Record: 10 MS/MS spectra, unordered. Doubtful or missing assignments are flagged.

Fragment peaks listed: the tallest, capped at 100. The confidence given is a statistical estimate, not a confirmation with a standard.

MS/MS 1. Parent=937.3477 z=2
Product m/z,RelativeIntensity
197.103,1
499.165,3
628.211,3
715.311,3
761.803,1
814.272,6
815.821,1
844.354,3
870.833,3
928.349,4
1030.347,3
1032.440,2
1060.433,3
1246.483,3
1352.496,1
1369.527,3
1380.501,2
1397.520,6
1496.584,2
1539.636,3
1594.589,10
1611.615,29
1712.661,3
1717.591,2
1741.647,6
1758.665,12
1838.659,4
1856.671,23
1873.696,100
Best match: RGGGSGGGEESEGEEVDED plus a sodium ion in place of a proton (+21.982 Da), site not determined
Certainty: good
Protein: Transcriptional regulator protein Pur-beta (PURB, Q96QR8)
Organism: Homo sapiens
Precursor neutral mass: 1872.681 Da
Fragment assignments:
197.103: b2-NH3
628.211: y5
715.311: b9
814.272: y7
844.354: b10
870.833: b18++
928.349: precursor-H2O++
1030.347: y9
1032.440: a12
1060.433: b12
1246.483: b14
1369.527: a15
1380.501: b15-NH3
1397.520: b15
1496.584: b16
1594.589: b17-NH3
1611.615: b17
1717.591: y18
1873.696: precursor

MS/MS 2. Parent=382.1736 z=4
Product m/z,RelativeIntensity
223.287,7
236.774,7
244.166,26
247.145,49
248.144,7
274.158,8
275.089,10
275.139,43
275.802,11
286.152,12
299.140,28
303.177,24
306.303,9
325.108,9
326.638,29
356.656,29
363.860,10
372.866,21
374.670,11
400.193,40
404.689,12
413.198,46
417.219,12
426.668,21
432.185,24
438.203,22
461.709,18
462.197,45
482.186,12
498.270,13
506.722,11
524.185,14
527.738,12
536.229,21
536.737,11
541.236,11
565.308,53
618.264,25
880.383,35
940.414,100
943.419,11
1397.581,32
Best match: KYYMDLKENQR + a calcium ion in place of two protons (+37.947 Da) (site open)
Certainty: good
Protein: Transcriptional activator protein Pur-alpha (PURA, Q00577)
Organism: Homo sapiens
Precursor neutral mass: 1524.665 Da
Fragment assignments:
274.158: b2-H2O
275.139: b2-NH3
275.802: y6+++
286.152: y2-NH3
303.177: y2
356.656: y5++
400.193: y3-NH3
404.689: y6-NH3++
413.198: y6++
417.219: y3
438.203: b3-NH3
461.709: y7-H2O++
462.197: y7-NH3++
536.229: y8++
940.414: y7
1397.581: y10

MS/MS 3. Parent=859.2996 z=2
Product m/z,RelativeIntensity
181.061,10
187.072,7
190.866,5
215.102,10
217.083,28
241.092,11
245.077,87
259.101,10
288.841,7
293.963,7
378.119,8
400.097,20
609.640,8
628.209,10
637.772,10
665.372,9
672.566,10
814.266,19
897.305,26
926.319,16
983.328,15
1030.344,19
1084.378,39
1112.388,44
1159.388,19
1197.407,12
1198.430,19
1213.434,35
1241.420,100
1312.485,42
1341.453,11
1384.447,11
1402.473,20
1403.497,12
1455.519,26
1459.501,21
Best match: GGGSGGGEESEGEEVDED plus a sodium ion in place of a proton (+21.982 Da), site not determined
Certainty: good
Protein: Transcriptional regulator protein Pur-beta (PURB, Q96QR8)
Organism: Homo sapiens
Precursor neutral mass: 1716.585 Da
Fragment assignments:
187.072: internal-GE
215.102: internal-VD
217.083: internal-ES
241.092: b4-H2O
245.077: y2-H2O
259.101: b4
378.119: y3
926.319: b11
983.328: b12
1030.344: y9
1084.378: a13
1112.388: b13
1159.388: y10
1213.434: a14
1241.420: b14
1384.447: y13-H2O
1402.473: y13
1455.519: b16
1459.501: y14

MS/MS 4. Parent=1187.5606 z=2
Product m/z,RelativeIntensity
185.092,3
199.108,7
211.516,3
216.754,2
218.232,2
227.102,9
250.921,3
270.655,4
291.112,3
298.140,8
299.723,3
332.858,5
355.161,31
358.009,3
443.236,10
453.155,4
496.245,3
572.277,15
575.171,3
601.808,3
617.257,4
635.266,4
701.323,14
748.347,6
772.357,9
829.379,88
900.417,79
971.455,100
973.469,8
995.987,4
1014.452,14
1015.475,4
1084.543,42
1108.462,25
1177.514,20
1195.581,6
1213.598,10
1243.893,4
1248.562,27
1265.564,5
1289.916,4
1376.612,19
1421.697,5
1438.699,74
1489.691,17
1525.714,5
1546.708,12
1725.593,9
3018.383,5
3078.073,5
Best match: DSLGDFIEHYAQLGPSSPEQLA
Certainty: good
Molecular formula: C105H156N26O37
Theoretical neutral mass: 2373.1125 Da
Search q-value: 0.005
Protein: Transcriptional regulator protein Pur-beta (PURB, Q96QR8)
Organism: Homo sapiens
Precursor neutral mass: 2373.107 Da
Termini: one end was not made by the enzyme
Fragment assignments:
298.140: b3-H2O
355.161: b4-H2O
617.257: b6-H2O
635.266: b6
748.347: b7
900.417: b17-H2O++
1014.452: b9
1177.514: b10
1248.562: b11
1376.612: b12
1489.691: b13
1546.708: b14

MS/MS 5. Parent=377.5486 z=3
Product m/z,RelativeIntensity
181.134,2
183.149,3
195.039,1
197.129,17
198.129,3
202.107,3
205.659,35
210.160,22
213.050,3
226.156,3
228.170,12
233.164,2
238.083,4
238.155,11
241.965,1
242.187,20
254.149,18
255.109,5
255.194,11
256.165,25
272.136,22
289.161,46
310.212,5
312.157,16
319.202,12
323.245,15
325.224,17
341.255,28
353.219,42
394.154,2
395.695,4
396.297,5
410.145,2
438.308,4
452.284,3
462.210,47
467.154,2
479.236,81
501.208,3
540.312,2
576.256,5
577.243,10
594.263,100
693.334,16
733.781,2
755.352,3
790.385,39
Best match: IKVPVDW[+3.9949]NR
Certainty: good
Molecular formula: C51H83N15O14
Theoretical neutral mass: 1129.6244 Da
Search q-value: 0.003
Protein: Plastin-2 (LCP1, P13796)
Organism: Homo sapiens
Precursor neutral mass: 1129.624 Da
Fragment assignments:
197.129: internal-VP
228.170: internal-KV
242.187: b2
272.136: y2-NH3
289.161: y2
312.157: internal-PVD
323.245: b3-H2O
325.224: internal-KVP
341.255: b3
395.695: y6++
438.308: b4
462.210: y3-NH3
479.236: y3
576.256: y4-H2O
577.243: y4-NH3
594.263: y4
693.334: y5
790.385: y6

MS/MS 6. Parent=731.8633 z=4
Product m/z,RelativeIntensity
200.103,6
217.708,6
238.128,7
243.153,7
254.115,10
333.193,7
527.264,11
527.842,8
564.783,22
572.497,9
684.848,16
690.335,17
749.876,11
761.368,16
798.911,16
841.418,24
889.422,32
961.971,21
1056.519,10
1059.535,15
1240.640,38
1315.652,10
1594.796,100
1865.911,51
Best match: FIEHYAQLGPSSPEQLAAGAEEGGGPRR
Certainty: good
Molecular formula: C127H194N38O42
Theoretical neutral mass: 2923.4213 Da
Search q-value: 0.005
Protein: Transcriptional regulator protein Pur-beta (PURB, Q96QR8)
Organism: Homo sapiens
Precursor neutral mass: 2923.424 Da
Termini: one end was not made by the enzyme
Fragment assignments:
200.103: internal-AQ
243.153: y4++
527.264: b4
684.848: y14++
761.368: b6
841.418: y17++
889.422: b7
961.971: y20++
1056.519: y11
1059.535: b9
1240.640: y13
1594.796: y16
1865.911: y19

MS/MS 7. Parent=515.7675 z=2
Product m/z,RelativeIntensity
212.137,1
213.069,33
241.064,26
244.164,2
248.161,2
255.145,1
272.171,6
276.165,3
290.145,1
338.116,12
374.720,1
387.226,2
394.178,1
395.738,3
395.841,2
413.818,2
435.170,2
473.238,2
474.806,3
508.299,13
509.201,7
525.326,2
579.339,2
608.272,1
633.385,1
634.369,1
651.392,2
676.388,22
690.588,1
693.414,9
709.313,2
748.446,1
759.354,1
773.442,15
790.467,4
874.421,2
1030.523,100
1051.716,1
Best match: C[+39.9949]PPPAPRPR
Certainty: fair
Precursor neutral mass: 1029.520 Da
Fragment assignments:
213.069: a2
241.064: b2
255.145: y2-NH3
272.171: y2
338.116: b3
387.226: y7-NH3++
395.738: y7++
435.170: b4
508.299: y4-NH3
525.326: y4
579.339: y5-NH3
676.388: y6-NH3
693.414: y6
759.354: b7
773.442: y7-NH3
790.467: y7
1030.523: precursor

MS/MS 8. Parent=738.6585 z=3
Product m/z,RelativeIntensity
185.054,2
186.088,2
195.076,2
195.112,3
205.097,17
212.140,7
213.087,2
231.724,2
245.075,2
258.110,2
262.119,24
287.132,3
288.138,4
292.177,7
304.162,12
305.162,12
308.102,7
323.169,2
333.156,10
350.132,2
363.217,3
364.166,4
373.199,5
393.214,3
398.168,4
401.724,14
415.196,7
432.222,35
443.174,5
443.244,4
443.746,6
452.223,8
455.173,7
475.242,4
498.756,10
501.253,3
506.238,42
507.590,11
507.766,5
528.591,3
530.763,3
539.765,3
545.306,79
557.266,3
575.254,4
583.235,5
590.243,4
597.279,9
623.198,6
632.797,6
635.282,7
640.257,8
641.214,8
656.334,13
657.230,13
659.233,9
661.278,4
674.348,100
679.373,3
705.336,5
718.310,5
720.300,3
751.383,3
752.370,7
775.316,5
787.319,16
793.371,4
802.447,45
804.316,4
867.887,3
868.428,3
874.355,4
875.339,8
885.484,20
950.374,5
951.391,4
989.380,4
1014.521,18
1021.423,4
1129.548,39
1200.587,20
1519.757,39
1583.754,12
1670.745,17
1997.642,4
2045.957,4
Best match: FGGAFC[+47.9847]RYADEM[+15.9949]KEIQER
Certainty: good
Molecular formula: C93H140N26O33S2
Theoretical neutral mass: 2212.9518 Da
Protein: Transcriptional regulator protein Pur-beta (PURB, Q96QR8)
Organism: Homo sapiens
Precursor neutral mass: 2212.954 Da
Fragment assignments:
186.088: internal-GGA
205.097: b2
245.075: internal-DE
258.110: internal-QE
262.119: b3
287.132: y2-NH3
304.162: y2
305.162: a4
308.102: internal-C[+47.9847]R
333.156: b4
393.214: y6-NH3++
401.724: y6++
415.196: y3-NH3
432.222: y3
443.244: y7-CH4SO++
455.173: internal-FC[+47.9847]R
475.242: y7++
506.238: internal-RYAD
507.766: y8-CH4SO++
530.763: y8-H2O++
539.765: y8++
545.306: y4
597.279: y9++
632.797: y10++
656.334: y5-H2O
674.348: y5
787.319: b7
802.447: y6
885.484: y7-CH4SO
1014.521: y8-CH4SO
1021.423: b9
1129.548: y9-CH4SO
1200.587: y10-CH4SO
1519.757: y12-CH4SO
1583.754: y12
1670.745: y13-CH4SO

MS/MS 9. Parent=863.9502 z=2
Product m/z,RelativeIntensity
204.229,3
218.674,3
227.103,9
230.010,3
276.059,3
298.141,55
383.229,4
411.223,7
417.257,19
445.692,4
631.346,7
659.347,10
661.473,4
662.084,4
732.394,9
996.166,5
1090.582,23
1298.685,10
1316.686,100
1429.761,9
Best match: PAELPEGTSLTVDNKR
Certainty: good
Molecular formula: C73H123N21O27
Theoretical neutral mass: 1725.8897 Da
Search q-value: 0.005
Protein: Transcriptional activator protein Pur-alpha (PURA, Q00577)
Organism: Homo sapiens
Precursor neutral mass: 1725.886 Da
Termini: one end was not made by the enzyme
Fragment assignments:
227.103: internal-PE
298.141: b3
383.229: a4
411.223: b4
417.257: y3
631.346: y5
732.394: y6
1090.582: y10
1298.685: y12-H2O
1316.686: y12
1429.761: y13

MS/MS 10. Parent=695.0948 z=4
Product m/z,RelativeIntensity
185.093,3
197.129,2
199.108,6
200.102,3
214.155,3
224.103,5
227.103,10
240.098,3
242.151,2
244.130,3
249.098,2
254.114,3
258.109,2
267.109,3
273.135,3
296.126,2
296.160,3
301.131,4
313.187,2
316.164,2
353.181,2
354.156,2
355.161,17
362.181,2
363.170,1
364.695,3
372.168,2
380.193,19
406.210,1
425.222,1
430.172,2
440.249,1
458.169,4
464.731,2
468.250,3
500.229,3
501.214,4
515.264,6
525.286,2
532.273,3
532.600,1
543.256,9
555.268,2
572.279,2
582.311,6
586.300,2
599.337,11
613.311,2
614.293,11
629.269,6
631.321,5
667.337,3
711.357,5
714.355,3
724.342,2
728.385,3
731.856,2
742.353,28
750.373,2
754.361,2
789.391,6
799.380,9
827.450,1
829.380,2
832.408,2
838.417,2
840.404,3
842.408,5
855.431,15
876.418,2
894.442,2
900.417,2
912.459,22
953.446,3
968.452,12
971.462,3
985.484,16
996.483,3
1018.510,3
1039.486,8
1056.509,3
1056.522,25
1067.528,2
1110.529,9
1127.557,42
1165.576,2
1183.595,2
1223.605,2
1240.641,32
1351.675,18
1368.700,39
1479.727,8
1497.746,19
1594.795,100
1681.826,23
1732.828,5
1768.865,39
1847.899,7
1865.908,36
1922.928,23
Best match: IEHYAQLGPSSPEQLAAGAEEGGGPRR
Certainty: firm
Molecular formula: C118H185N37O41
Theoretical neutral mass: 2776.3529 Da
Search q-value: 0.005
Protein: Transcriptional regulator protein Pur-beta (PURB, Q96QR8)
Organism: Homo sapiens
Precursor neutral mass: 2776.350 Da
Termini: one end was not made by the enzyme
Fragment assignments:
185.093: internal-PS
199.108: internal-PE-CO
200.102: internal-AQ
214.155: internal-QL-CO
227.103: internal-PE
240.098: internal-EQ-H2O
242.151: internal-QL
249.098: internal-EH-H2O
258.109: internal-EQ
267.109: internal-EH
273.135: internal-HY-CO
301.131: internal-HY
313.187: internal-AQL
355.161: internal-PEQ
362.181: b3-H2O
363.170: b6-NH3++
364.695: y7++
372.168: internal-HYA
380.193: b3
430.172: internal-EHY
464.731: y9++
500.229: internal-HYAQ
501.214: internal-EHYA
515.264: a4
525.286: y5-NH3
532.273: y16+++
543.256: b4
555.268: y12-H2O++
582.311: y6-NH3
586.300: a5
599.337: y6
614.293: b5
711.357: y7-NH3
714.355: a6
724.342: b6-H2O
728.385: y7
742.353: b6
789.391: y16-NH3++
832.408: y17-H2O++
838.417: b7-NH3
840.404: y8-NH3
855.431: b7
876.418: y18-NH3++
894.442: b8-H2O
912.459: b8
953.446: y20-NH3++
968.452: y10-NH3
985.484: y10
1018.510: y21++
1039.486: y11-NH3
1056.522: y11
1110.529: y12-NH3
1127.557: y12
1165.576: b11-H2O
1223.605: y13-NH3
1240.641: y13
1351.675: y14-NH3
1368.700: y14
1479.727: y15-H2O
1497.746: y15
1594.795: y16
1681.826: y17
1768.865: y18
1847.899: y19-H2O
1865.908: y19
1922.928: y20

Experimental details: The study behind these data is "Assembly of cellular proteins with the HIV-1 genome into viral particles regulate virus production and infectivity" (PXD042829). Taxon: Homo sapiens. Proteins were proteolysed with trypsin. Measurements were performed with Q Exactive as the instrument. Processing: isotope clusters collapsed and converted to charge 1; other peaks left as measured.